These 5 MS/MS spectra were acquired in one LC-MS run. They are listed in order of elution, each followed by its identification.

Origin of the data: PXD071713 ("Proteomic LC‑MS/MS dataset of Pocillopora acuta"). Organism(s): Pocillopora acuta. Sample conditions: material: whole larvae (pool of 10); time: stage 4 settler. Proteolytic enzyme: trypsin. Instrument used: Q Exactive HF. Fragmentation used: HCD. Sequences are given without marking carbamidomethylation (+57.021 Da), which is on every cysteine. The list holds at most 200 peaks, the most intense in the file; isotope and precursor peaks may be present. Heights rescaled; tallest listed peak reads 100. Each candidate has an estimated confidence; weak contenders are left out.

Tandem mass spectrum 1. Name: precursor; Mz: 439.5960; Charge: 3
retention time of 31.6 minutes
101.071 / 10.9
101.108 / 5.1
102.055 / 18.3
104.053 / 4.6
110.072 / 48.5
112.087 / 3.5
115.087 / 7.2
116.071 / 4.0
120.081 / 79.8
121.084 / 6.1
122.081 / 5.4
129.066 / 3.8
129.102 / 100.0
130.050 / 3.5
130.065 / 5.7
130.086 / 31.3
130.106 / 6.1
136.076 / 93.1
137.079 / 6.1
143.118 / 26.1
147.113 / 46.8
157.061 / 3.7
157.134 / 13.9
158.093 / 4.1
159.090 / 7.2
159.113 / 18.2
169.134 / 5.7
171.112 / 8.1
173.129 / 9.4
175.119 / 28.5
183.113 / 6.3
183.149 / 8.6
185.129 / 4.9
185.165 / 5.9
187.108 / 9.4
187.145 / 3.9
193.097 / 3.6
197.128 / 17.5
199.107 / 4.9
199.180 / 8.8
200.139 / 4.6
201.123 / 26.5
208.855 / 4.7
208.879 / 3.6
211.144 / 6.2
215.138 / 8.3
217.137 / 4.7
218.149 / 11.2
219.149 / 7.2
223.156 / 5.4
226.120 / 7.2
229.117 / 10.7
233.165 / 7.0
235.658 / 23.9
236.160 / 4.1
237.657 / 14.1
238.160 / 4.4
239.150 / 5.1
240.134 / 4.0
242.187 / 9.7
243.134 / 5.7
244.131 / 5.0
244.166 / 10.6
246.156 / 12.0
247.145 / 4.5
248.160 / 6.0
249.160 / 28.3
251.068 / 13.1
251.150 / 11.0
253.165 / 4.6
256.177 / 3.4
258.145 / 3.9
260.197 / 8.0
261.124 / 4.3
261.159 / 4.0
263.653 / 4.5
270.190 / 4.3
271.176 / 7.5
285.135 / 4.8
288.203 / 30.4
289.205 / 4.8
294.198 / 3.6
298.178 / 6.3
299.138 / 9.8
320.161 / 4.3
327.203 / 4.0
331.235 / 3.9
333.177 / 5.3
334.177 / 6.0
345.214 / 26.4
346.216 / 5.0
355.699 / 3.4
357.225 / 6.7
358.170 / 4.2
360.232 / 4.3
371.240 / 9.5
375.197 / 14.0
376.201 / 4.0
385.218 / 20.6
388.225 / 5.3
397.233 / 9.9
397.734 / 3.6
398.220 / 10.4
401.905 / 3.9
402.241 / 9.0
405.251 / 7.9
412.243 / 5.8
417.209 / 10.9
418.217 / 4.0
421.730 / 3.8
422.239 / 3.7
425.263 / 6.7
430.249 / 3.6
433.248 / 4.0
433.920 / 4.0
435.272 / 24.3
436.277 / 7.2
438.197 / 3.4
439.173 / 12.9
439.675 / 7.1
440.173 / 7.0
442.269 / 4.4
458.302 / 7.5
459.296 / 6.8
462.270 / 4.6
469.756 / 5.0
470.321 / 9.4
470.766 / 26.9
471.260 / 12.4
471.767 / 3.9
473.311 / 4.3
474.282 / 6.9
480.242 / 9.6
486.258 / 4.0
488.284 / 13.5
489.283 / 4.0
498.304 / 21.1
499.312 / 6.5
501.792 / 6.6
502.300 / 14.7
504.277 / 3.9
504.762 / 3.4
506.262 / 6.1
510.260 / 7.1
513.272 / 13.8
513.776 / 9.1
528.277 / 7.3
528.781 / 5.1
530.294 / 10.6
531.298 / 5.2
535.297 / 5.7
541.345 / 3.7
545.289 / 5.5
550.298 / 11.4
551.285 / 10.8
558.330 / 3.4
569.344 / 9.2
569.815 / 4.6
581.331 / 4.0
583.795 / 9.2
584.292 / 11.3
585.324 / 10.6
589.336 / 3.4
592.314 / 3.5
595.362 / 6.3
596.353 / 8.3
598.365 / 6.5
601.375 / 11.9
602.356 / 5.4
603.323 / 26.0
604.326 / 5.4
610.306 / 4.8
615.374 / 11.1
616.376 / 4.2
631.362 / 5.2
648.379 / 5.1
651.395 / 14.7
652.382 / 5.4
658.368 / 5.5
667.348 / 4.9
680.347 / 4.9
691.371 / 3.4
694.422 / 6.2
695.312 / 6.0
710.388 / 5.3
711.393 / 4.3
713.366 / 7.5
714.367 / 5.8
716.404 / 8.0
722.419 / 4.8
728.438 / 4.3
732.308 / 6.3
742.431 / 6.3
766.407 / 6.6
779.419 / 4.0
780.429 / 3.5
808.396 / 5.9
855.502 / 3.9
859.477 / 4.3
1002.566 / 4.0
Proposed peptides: {"KSVFLFHIPTK": "almost certain, 99%"}
Elemental formula: C65H101N15O14 | Calculated mass: 1315.7652 Da | Explained intensity: 23% | Bond coverage: 8 of 10 | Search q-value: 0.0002
Fragment assignments: 147.113: y(1) | 248.160: y(2) | 345.214: y(3) | 458.302: y(4) | 595.362: y(5) | 298.178: y(5)^2+ | 742.431: y(6) | 855.502: y(7) | 1002.566: y(8) | 501.792: y(8)^2+ | 462.270: b(4) | 722.419: b(6) | 859.477: b(7) | 430.249: b(7)^2+ | 129.102: y(1)-H2O | 130.086: y(1)-NH3 | 116.071: y(2)-NH3^2+ | 327.203: y(3)-H2O | 199.107: b(2)-NH3 | 558.330: b(5)-NH3 | 421.730: b(7)-NH3^2+ | 101.108: a(1) | 433.920: prec-NH3^3+ | 110.072: H immonium | 120.081: F immonium | 121.084: F immonium iso1 | 346.216: y(3) iso1
Probably mixed in: LKYPLLSDLNHQIAK, charge 4, m/z 439.01; its peaks: 218.149: y(2) | 242.187: b(2) | 331.235: y(3) | 405.251: b(3) | 459.296: y(4) | 502.300: b(4) | 596.353: y(5)

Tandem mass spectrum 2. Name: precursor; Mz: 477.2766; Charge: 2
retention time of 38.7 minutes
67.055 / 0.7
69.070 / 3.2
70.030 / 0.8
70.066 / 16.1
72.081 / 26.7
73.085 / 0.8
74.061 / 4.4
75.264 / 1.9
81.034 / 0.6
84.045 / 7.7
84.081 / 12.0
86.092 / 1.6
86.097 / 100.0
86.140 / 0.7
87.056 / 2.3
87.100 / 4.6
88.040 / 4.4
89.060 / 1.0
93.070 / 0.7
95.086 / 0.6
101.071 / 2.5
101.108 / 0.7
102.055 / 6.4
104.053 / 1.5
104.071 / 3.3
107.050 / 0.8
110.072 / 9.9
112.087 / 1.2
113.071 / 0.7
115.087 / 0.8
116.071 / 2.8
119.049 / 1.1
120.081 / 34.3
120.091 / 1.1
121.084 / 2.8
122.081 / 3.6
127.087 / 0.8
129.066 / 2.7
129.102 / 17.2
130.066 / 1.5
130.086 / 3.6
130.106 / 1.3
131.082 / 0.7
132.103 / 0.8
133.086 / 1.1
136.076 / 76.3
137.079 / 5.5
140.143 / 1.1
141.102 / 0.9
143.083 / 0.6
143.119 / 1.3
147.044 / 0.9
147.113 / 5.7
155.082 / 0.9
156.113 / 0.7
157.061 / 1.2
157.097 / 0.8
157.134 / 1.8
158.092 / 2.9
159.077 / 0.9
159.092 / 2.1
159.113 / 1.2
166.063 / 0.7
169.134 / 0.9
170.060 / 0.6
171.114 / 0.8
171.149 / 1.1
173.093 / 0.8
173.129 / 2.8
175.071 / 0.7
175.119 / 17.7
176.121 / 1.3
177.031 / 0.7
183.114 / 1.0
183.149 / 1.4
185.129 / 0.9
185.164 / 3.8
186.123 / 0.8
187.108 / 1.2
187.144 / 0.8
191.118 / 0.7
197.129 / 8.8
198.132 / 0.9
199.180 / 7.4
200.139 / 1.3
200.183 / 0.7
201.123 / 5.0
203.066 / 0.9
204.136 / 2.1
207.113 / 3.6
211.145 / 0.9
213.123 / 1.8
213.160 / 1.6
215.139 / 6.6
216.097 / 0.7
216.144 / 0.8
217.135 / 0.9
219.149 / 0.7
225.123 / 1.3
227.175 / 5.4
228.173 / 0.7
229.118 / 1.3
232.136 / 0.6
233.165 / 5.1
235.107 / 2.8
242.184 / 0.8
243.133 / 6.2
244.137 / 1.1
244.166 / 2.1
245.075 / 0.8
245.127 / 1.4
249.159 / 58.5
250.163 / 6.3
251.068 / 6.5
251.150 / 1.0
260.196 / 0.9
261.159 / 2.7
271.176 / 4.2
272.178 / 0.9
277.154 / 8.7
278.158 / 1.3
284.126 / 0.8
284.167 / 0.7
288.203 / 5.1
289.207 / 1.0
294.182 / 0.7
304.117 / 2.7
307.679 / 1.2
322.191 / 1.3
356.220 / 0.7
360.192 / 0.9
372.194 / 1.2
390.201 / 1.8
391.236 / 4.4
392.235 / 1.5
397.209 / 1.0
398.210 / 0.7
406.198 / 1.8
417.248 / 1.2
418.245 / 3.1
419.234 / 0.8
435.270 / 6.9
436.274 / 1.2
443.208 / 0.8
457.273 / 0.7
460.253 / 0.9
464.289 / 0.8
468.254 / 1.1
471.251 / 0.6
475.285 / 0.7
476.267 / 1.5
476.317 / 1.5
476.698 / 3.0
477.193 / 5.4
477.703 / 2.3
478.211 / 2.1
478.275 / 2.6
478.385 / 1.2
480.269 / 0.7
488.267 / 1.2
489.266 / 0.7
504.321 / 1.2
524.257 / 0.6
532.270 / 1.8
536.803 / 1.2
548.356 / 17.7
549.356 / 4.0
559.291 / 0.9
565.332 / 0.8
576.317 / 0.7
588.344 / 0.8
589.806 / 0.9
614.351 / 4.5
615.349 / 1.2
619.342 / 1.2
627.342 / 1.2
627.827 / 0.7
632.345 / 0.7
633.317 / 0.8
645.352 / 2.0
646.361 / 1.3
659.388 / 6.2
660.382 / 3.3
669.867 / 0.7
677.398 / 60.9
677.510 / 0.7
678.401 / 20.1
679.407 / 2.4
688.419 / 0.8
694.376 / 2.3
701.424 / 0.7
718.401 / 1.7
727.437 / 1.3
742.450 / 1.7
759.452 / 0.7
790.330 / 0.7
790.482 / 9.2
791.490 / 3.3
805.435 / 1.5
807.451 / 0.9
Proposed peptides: {"YIELFLR": "almost certain, 99%"}
Elemental formula: C47H72N10O11 | Calculated mass: 952.5382 Da | Explained intensity: 61% | Bond coverage: 6 of 6 | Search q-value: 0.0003
Fragment assignments: 175.119: y(1) | 288.203: y(2) | 435.270: y(3) | 548.356: y(4) | 677.398: y(5) | 790.482: y(6) | 277.154: b(2) | 406.198: b(3) | 158.092: y(1)-NH3 | 271.176: y(2)-NH3 | 418.245: y(3)-NH3 | 659.388: y(5)-H2O | 249.159: a(2) | 215.139: IE-CO internal | 225.123: IE-H2O internal | 233.165: LF-CO internal | 243.133: IE internal | 261.159: LF internal | 356.220: IEL internal | 372.194: ELF-H2O internal | 390.201: ELF internal | 84.045: E-H2O immonium | 86.097: L/I immonium | 102.055: E immonium | 112.087: R-NH3 immonium | 120.081: F immonium | 136.076: Y immonium | 87.100: L/I immonium iso1 | 121.084: F immonium iso1 | 137.079: Y immonium iso1 | 176.121: y(1) iso1 | 216.144: IE-CO internal iso1 | 244.137: IE internal iso1 | 250.163: a(2) iso1 | 272.178: y(2)-NH3 iso1 | 278.158: b(2) iso1 | 289.207: y(2) iso1 | 436.274: y(3) iso1 | 549.356: y(4) iso1 | 678.401: y(5) iso1 | 679.407: y(5) iso2 | 791.490: y(6) iso1

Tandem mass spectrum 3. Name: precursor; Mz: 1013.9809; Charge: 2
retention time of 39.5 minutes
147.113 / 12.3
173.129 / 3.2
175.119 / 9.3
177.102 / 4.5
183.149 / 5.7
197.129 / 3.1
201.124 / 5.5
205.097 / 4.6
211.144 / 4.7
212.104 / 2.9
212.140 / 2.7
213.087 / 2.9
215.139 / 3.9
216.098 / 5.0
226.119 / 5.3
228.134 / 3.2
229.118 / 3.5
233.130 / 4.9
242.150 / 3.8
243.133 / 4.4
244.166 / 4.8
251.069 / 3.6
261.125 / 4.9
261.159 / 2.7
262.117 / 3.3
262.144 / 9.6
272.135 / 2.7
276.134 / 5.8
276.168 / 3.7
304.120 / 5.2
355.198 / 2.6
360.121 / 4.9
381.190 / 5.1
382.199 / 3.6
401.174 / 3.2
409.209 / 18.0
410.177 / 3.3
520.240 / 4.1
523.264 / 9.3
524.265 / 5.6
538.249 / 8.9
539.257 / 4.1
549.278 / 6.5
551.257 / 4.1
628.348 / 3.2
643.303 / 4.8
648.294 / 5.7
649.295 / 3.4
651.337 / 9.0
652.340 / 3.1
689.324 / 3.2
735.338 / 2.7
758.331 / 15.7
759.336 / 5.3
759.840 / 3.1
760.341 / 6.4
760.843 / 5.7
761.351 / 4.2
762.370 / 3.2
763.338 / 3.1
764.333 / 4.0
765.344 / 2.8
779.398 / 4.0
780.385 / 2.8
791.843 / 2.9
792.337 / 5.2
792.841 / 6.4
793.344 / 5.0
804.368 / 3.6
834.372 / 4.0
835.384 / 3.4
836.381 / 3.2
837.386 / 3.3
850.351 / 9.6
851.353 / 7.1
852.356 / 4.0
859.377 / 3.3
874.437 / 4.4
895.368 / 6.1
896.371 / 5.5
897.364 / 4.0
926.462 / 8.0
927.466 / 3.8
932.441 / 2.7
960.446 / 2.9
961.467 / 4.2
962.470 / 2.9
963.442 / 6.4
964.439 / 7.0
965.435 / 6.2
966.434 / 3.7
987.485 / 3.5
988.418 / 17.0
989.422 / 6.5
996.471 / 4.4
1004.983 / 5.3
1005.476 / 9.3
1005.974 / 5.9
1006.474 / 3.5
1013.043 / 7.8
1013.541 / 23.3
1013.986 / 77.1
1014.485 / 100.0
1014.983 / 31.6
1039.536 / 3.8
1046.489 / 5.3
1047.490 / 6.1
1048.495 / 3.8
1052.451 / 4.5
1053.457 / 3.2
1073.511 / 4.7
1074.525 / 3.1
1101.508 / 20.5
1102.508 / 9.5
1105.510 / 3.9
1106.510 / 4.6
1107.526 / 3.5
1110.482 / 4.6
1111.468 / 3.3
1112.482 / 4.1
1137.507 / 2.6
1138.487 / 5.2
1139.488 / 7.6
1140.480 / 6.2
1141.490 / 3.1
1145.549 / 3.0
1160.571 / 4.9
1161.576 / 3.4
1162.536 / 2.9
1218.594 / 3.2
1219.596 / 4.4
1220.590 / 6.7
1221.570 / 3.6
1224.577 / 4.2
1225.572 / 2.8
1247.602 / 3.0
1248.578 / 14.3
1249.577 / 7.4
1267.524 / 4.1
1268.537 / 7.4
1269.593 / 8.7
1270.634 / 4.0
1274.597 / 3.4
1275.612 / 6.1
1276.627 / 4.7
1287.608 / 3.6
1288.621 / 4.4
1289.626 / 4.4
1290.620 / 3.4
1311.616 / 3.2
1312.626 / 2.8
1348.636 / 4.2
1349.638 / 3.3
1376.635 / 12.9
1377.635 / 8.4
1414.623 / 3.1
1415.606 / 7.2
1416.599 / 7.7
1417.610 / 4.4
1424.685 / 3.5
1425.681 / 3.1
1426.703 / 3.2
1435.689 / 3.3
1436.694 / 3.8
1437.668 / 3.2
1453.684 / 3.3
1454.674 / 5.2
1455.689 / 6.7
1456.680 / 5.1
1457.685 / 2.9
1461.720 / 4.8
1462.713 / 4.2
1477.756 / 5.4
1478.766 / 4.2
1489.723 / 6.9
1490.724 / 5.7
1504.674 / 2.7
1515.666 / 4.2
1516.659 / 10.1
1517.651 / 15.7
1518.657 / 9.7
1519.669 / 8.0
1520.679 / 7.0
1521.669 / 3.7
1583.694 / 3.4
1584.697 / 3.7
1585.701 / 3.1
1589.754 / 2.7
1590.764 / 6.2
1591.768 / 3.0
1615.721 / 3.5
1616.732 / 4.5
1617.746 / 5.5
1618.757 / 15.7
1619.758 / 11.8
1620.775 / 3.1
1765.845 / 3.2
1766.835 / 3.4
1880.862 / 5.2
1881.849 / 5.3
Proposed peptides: {"RDELEDTEIFQLEFDK": "almost certain, 99%"}
Elemental formula: C89H135N21O33 | Calculated mass: 2025.9531 Da | Explained intensity: 43% | Bond coverage: 13 of 15 | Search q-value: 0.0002
Fragment assignments: 147.113: y(1) | 262.144: y(2) | 409.209: y(3) | 538.249: y(4) | 651.337: y(5) | 779.398: y(6) | 926.462: y(7) | 1039.536: y(8) | 272.135: b(2) | 401.174: b(3) | 643.303: b(5) | 758.331: b(6) | 859.377: b(7) | 988.418: b(8) | 1101.508: b(9) | 551.257: b(9)^2+ | 1248.578: b(10) | 1376.635: b(11) | 1489.723: b(12) | 1618.757: b(13) | 1765.845: b(14) | 1880.862: b(15) | 520.240: y(4)-H2O | 762.370: y(6)-NH3 | 1073.511: a(9) | 1348.636: a(11) | 1461.720: a(12) | 1590.764: a(13) | 1004.983: prec-H2O^2+ | 1005.476: prec-NH3^2+ | 1013.986: prec^2+ | 652.340: y(5) iso1 | 759.336: b(6) iso1 | 927.466: y(7) iso1 | 989.422: b(8) iso1 | 1005.974: prec-NH3^2+ iso1 | 1006.474: prec-NH3^2+ iso2 | 1014.485: prec^2+ iso1 | 1014.983: prec^2+ iso2 | 1102.508: b(9) iso1 | 1249.577: b(10) iso1 | 1349.638: a(11) iso1 | 1377.635: b(11) iso1 | 1462.713: a(12) iso1 | 1490.724: b(12) iso1 | 1591.768: a(13) iso1 | 1619.758: b(13) iso1 | 1766.835: b(14) iso1

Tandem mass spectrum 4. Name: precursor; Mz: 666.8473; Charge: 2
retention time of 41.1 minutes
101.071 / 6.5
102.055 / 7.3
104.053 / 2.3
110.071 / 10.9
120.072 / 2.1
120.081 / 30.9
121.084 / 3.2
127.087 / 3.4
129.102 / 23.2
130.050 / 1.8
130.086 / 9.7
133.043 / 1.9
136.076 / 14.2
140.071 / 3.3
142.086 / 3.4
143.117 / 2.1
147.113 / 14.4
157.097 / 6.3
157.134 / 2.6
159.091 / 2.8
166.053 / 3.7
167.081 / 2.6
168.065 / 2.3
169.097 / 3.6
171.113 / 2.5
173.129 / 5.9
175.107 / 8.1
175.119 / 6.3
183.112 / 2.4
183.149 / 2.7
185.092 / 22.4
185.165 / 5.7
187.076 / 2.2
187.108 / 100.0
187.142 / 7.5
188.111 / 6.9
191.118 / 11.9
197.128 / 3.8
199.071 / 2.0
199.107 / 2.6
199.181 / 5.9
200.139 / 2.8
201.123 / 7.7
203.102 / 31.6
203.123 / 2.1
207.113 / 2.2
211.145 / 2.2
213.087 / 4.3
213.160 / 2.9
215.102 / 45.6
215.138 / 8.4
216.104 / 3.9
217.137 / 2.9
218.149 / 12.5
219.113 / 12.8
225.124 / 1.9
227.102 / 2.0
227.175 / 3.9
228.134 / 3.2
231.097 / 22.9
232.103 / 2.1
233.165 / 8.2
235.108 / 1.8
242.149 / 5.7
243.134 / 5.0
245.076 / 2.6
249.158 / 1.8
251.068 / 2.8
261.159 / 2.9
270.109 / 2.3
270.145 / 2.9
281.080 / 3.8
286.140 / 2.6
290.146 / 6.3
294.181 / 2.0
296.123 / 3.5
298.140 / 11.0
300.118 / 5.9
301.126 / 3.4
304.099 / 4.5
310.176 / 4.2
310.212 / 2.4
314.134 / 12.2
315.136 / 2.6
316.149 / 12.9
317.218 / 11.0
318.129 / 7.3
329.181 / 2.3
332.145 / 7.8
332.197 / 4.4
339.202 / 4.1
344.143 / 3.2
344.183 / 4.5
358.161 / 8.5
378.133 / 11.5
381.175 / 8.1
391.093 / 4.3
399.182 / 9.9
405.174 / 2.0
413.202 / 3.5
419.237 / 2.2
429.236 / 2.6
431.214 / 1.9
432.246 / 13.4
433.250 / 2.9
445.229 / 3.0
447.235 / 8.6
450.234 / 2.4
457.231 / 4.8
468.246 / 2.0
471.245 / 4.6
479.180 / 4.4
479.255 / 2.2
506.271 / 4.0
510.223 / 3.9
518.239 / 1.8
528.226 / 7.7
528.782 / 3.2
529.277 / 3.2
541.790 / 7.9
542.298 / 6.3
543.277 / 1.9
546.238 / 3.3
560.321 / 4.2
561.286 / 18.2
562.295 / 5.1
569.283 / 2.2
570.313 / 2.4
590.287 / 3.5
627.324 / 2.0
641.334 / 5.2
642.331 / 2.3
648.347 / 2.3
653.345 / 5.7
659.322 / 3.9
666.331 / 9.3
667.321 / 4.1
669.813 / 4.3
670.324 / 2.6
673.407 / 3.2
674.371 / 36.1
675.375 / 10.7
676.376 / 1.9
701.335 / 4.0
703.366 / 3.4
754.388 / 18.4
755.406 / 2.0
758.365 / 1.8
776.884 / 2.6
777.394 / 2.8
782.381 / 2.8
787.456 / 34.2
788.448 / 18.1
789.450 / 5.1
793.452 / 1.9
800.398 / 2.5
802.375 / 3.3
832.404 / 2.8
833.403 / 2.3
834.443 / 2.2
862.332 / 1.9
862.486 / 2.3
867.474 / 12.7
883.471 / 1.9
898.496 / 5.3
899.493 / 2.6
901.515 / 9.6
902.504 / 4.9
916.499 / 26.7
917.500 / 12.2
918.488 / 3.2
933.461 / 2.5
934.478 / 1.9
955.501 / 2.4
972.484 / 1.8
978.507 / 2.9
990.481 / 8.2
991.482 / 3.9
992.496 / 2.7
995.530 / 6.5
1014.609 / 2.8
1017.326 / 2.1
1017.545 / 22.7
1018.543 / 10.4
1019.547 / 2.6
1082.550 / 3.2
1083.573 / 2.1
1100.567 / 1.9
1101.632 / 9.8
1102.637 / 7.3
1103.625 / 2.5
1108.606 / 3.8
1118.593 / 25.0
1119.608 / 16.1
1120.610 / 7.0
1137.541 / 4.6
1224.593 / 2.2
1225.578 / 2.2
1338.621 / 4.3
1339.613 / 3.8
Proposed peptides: {"DVTTEILEDVAK": "almost certain, 99%"}
Elemental formula: C57H97N13O23 | Calculated mass: 1331.6820 Da | Explained intensity: 51% | Bond coverage: 10 of 11 | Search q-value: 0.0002
Fragment assignments: 147.113: y(1) | 218.149: y(2) | 317.218: y(3) | 432.246: y(4) | 561.286: y(5) | 674.371: y(6) | 787.456: y(7) | 916.499: y(8) | 1017.545: y(9) | 1118.593: y(10) | 215.102: b(2) | 316.149: b(3) | 546.238: b(5) | 659.322: b(6) | 129.102: y(1)-H2O | 130.086: y(1)-NH3 | 200.139: y(2)-H2O | 201.123: y(2)-NH3 | 543.277: y(5)-H2O | 298.140: b(3)-H2O | 528.226: b(5)-H2O | 187.108: a(2) | 143.117: VA-CO internal | 171.113: VA internal | 175.107: TT-CO internal | 185.092: TT-H2O internal | 199.181: IL-CO internal | 203.102: TT internal | 213.087: TE-H2O internal | 215.138: EI-CO internal | 225.124: EI-H2O internal | 227.175: IL internal | 231.097: TE internal | 243.134: EI internal | 245.076: ED internal | 286.140: DVA internal | 314.134: TTE-H2O internal | 332.145: TTE internal | 344.143: EDV internal | 344.183: TEI internal | 358.161: LED internal | 431.214: VTTE internal | 445.229: TTEI internal | 457.231: LEDV internal | 471.245: ILED internal | 102.055: E immonium | 188.111: a(2) iso1 | 216.104: b(2) iso1 | 232.103: TE internal iso1 | 315.136: TTE-H2O internal iso1 | 433.250: y(4) iso1 | 675.375: y(6) iso1 | 676.376: y(6) iso2 | 917.500: y(8) iso1 | 1018.543: y(9) iso1 | 1019.547: y(9) iso2

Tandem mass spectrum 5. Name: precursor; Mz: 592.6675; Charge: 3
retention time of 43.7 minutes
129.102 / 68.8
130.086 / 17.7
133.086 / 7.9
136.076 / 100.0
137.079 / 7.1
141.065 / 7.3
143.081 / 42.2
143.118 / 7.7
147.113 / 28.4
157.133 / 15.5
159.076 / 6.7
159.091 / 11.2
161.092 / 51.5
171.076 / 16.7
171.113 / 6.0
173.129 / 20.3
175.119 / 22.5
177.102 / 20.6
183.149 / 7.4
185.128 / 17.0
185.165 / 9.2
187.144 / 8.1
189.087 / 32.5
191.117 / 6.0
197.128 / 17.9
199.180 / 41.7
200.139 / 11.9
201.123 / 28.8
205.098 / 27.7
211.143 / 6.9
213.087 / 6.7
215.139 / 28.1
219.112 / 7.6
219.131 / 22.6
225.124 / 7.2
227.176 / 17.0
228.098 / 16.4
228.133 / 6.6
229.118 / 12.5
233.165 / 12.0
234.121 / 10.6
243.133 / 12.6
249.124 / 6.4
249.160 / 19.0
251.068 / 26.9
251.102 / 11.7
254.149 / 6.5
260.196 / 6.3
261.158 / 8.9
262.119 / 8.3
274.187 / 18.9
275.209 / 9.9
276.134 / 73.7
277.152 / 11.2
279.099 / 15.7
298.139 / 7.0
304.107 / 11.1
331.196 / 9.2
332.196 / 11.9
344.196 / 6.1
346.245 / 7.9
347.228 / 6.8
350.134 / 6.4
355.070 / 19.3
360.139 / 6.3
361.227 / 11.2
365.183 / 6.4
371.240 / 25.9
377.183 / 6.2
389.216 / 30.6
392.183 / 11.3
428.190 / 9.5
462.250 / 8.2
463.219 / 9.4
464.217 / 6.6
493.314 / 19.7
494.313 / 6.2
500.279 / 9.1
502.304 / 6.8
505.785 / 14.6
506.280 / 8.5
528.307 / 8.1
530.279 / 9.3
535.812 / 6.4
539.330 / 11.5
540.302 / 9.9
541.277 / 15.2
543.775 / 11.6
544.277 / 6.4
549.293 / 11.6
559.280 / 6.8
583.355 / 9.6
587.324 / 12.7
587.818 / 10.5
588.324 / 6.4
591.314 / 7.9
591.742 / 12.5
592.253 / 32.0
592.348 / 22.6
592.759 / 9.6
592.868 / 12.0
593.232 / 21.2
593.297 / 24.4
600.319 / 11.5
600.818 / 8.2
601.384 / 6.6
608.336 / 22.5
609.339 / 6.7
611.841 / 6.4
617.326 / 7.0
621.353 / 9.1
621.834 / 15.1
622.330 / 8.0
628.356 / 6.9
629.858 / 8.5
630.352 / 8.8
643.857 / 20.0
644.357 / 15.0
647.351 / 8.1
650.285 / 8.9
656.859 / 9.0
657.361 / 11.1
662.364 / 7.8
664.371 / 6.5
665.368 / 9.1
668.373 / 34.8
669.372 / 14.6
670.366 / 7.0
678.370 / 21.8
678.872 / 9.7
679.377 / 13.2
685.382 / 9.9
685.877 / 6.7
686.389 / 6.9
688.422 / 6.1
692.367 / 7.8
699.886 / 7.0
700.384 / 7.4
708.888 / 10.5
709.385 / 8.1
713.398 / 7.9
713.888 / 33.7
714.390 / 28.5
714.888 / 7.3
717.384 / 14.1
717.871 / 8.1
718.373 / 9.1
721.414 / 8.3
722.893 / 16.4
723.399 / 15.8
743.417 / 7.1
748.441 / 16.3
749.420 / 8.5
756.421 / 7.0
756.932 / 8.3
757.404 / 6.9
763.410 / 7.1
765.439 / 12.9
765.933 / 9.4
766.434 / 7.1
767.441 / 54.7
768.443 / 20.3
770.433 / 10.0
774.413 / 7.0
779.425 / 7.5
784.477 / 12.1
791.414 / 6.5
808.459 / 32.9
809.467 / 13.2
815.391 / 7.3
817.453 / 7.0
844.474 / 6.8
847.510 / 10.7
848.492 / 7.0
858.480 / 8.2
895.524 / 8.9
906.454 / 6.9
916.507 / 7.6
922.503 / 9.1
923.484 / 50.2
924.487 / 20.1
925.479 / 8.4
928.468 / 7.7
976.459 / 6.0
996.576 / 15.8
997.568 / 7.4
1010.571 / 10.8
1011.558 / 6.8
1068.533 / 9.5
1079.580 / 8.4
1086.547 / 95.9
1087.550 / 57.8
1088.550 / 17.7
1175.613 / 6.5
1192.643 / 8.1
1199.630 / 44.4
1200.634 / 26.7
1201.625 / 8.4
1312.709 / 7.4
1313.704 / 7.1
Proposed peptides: {"RLTPAEVKDYLASIIS": "almost certain, 99%"}
Elemental formula: C80H134N20O25 | Calculated mass: 1774.9829 Da | Explained intensity: 18% | Bond coverage: 8 of 15 | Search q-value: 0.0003
Fragment assignments: 219.131: y(2) | 371.240: b(3) | 539.330: b(5) | 668.373: b(6) | 767.441: b(7) | 1010.571: b(9) | 505.785: b(9)^2+ | 643.857: b(11)^2+ | 722.893: b(13)^2+ | 201.123: y(2)-H2O | 670.366: b(12)-H2O^2+ | 713.888: b(13)-H2O^2+ | 770.433: b(14)-H2O^2+ | 298.139: PAE internal | 392.183: DYL internal | 463.219: DYLA internal | 136.076: Y immonium | 137.079: Y immonium iso1 | 644.357: b(11)^2+ iso1 | 669.372: b(6) iso1 | 714.390: b(13)-H2O^2+ iso1 | 714.888: b(13)-H2O^2+ iso2 | 723.399: b(13)^2+ iso1 | 768.443: b(7) iso1